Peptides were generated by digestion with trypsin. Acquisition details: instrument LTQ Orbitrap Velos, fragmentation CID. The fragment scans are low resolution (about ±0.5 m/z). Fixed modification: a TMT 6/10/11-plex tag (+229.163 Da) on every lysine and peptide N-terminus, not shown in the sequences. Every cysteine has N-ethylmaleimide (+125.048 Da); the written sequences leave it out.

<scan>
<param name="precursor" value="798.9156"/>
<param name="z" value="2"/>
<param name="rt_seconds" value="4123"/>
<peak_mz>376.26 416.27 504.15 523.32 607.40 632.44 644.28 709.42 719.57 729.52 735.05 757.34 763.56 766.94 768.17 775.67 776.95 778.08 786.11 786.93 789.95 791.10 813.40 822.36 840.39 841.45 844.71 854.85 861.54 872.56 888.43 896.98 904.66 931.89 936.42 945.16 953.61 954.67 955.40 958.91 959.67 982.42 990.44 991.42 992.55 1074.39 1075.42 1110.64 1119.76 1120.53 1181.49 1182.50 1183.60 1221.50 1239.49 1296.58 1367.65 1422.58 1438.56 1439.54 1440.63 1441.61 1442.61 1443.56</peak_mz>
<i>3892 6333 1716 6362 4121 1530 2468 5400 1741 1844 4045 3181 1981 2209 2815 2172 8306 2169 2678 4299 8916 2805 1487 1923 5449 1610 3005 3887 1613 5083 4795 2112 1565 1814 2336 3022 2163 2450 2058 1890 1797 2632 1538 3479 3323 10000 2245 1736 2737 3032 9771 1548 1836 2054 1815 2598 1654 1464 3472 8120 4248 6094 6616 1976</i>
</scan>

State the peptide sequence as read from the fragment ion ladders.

Precursor m/z 798.9156, charge 2+, neutral mass 1595.817 Da.

The y ions, taken from the C-terminus, build up from water plus a proton (19.018):
y1 376.26: +357.24 = K(+229.16)
y2 523.32: +147.06 = F
y(n) 709.42: +186.10 = possibly W, or A + D, or E + G, or S + V (order not shown)
y(n) 840.39: +130.97 = M
y(n) 953.61: +113.22 = L/I
y(n) 1181.49: +227.88 = C(+125.05)
y(n) 1296.58: +115.09 = D
From the last y ion to the whole peptide (MH+): 300.24 = A with the terminal +229.16

b fragments, read from the N-terminus, starting with one proton (1.007):
b(n) 416.27: +415.26 = possibly W, or A + D, or E + G, or S + V, after taking off the terminal +229.16 (order not shown)
b(n) 644.28: +228.01 = C(+125.05)
b(n) 757.34: +113.06 = L/I
b(n) 888.43: +131.09 = M
b(n) 1074.39: +185.96 = possibly W, or A + D, or E + G, or S + V (order not shown)
b(n) 1221.50: +147.11 = F
The whole peptide (MH+ - H2O) lies 357.31 above the last b ion, matching K(+229.16)

These singly charged ions give only part of the sequence: ADCLM[gap 185.96]FK. Mass does not tell L from I, so L stands for either.

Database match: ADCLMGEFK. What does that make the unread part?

- GE: calculated 186.064, observed 185.96
The whole peptide comes to 1595.809 Da, against 1595.817 measured.

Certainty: 99%
Assignments: 1074.39 is b7, 1181.49 is y7, 789.95 is precursor-H2O²⁺, 523.32 is y2, 416.27 is b2, 840.39 is y5, 709.42 is y4, 888.43 is b5, 376.26 is y1, 757.34 is b4, 1296.58 is y8, 644.28 is b3, 1075.42 is b7+i, 953.61 is y6, 1221.50 is b8, 841.45 is y5+i, 1182.50 is y7+i